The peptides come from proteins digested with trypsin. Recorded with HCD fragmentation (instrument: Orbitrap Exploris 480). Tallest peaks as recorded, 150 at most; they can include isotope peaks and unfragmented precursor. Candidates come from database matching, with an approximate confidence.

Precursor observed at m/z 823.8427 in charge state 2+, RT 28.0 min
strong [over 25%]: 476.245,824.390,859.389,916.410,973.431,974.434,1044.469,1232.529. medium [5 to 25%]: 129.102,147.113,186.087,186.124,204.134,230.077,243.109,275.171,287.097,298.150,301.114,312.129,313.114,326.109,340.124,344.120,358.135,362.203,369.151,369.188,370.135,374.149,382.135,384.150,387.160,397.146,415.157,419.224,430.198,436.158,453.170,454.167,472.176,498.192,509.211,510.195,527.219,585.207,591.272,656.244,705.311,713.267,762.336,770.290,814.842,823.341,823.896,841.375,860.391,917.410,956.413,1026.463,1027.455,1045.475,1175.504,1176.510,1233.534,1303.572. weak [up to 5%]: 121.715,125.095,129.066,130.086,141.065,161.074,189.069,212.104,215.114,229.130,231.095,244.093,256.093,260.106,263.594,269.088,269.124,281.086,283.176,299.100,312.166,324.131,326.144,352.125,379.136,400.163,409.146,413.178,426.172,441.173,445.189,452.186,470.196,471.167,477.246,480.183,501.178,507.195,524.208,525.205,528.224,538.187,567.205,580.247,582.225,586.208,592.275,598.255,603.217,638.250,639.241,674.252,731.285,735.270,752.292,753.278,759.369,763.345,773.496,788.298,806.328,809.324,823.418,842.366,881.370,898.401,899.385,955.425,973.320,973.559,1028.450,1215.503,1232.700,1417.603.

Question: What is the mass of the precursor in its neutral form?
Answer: 1645.671 Da [(m/z − 1.00728) × 2].

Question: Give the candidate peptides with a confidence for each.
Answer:
  GGDGGAGMAGGPGNDGGSAGK (0.99)

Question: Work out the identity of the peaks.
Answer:
129.066 → GA internal
129.102 → y1-H2O
130.086 → y1-NH3
147.113 → y1
161.074 → GM-CO internal
186.087 → GGA internal
186.124 → y2-H2O
189.069 → GM internal
204.134 → y2
212.104 → GGP internal
230.077 → b3
243.109 → GGAG internal
260.106 → AGM internal
269.088 → b4-H2O
269.124 → PGN internal
275.171 → y3
287.097 → b4
301.114 → DGGA internal
326.109 → b5-H2O
326.144 → GPGN internal
344.120 → b5
362.203 → y4
384.150 → PGND internal
387.160 → a6
397.146 → b6-H2O
415.157 → b6
419.224 → y5
430.198 → y10^2+
441.173 → PGNDG internal
454.167 → b7-H2O
472.176 → b7
476.245 → y6
477.246 → y6 isotope
498.192 → PGNDGG internal
585.207 → b8-H2O
586.208 → b8-H2O isotope
591.272 → y7
592.275 → y7 isotope
603.217 → b8
656.244 → b9-H2O
674.252 → b9
705.311 → y8
713.267 → b10-H2O
762.336 → y9
763.345 → y9 isotope
770.290 → b11-H2O
788.298 → b11
814.842 → parent-H2O^2+
841.375 → y10-H2O
842.366 → y10-NH3
859.389 → y10
860.391 → y10 isotope
898.401 → y11-H2O
899.385 → y11-NH3
916.410 → y11
917.410 → y11 isotope
955.425 → y12-H2O
956.413 → y12-NH3
973.431 → y12
974.434 → y12 isotope
1026.463 → y13-H2O
1044.469 → y13
1045.475 → y13 isotope
1175.504 → y14
1176.510 → y14 isotope
1215.503 → y15-NH3
1232.529 → y15
1233.534 → y15 isotope
1303.572 → y16
1417.603 → y18

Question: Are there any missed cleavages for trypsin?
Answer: Missed sites: 0.

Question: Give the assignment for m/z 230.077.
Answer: Ion b3 is the peak at m/z 230.077: the first 3 residues (GGD), charge 1+.